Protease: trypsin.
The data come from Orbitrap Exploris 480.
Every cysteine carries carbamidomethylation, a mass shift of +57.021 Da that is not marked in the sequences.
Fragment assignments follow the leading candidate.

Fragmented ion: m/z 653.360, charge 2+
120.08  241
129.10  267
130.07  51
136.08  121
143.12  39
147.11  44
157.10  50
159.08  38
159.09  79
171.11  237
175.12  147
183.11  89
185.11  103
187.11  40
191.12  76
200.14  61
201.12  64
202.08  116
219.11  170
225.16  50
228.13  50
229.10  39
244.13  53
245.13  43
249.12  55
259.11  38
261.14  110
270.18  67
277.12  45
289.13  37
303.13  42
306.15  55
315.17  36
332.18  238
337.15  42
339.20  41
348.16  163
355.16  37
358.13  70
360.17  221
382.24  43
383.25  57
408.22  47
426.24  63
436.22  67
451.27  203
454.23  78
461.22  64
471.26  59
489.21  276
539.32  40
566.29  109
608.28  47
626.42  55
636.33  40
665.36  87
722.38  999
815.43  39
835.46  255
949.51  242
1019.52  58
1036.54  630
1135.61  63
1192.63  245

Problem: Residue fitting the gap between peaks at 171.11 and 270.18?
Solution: The peaks are 99.07 apart, matching valine (V) with residue mass 99.07.

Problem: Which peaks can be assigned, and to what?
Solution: 175.12 -> y1, 451.27 -> y3, 566.29 -> y4, 665.36 -> y5, 722.38 -> y6, 835.46 -> y7, 949.51 -> y8, 1036.54 -> y9, 1135.61 -> y10, 1192.63 -> y11, 171.11 -> b2, 270.18 -> b3, 1019.52 -> y9-17, 339.20 -> b4-18, 454.23 -> b5-17, 143.12 -> a2, 129.10 -> internal GV-28, 157.10 -> internal GV, 187.11 -> internal VS, 200.14 -> internal NI-28, 202.08 -> internal SN, 228.13 -> internal NI, 244.13 -> internal GVS, 315.17 -> internal SNI, 136.08 -> Imm-Y

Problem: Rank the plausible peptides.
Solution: IGVSNIGVDYLR
P(correct): 99%